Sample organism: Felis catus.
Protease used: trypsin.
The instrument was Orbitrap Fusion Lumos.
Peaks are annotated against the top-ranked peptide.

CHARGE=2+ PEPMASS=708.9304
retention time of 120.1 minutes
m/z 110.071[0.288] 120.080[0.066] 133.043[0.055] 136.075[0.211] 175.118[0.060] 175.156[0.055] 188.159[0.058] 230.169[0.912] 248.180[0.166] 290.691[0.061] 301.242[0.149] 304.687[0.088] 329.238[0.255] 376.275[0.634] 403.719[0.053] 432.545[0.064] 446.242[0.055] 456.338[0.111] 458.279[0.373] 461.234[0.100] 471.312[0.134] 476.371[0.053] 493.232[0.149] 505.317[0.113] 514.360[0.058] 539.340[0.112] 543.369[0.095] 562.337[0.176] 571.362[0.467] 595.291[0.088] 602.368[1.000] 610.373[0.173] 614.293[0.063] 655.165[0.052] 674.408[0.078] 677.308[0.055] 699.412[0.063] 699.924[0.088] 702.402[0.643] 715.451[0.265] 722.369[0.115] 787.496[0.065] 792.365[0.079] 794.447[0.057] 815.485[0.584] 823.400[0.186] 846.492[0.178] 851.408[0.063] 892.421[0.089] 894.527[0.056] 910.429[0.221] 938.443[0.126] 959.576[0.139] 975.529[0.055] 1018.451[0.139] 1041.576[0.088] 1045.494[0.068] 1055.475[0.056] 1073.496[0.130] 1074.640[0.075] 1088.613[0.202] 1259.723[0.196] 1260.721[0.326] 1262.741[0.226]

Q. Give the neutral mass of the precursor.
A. (m/z − 1.00728) × 2 = 1415.846 Da.

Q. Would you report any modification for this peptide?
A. Yes; a TMT 6/10/11-plex tag on the N-terminus and a TMT 6/10/11-plex tag on K8.

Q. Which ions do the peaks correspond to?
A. 376.275 (y1 +K(tmt)), 505.317 (y2 +E), 602.368 (y3 +P), 715.451 (y4 +L), 846.492 (y5 +M), 959.576 (y6 +L), 1088.613 (y7 +E), 329.238 (b1 +(tmt)-V), 458.279 (b2 +E), 571.362 (b3 +L), 702.402 (b4 +M), 815.485 (b5 +L), 1041.576 (b7 +PE), 894.527 (b6-H2O), 301.242 (a1), 543.369 (a3), 674.408 (a4), 787.496 (a5), 699.924 (parent-H2O²⁺), 230.169 (tag ion)

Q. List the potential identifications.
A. (tmt)-VELMLPEK(tmt)
ID confidence: confident

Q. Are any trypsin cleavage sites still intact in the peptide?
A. No.

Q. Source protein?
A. Mitochondrial pyruvate carrier (MPC2, A0ABI7WJH7), residues 20 to 27.

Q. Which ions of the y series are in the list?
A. y1, y2, y3, y4, y5, y6 and y7.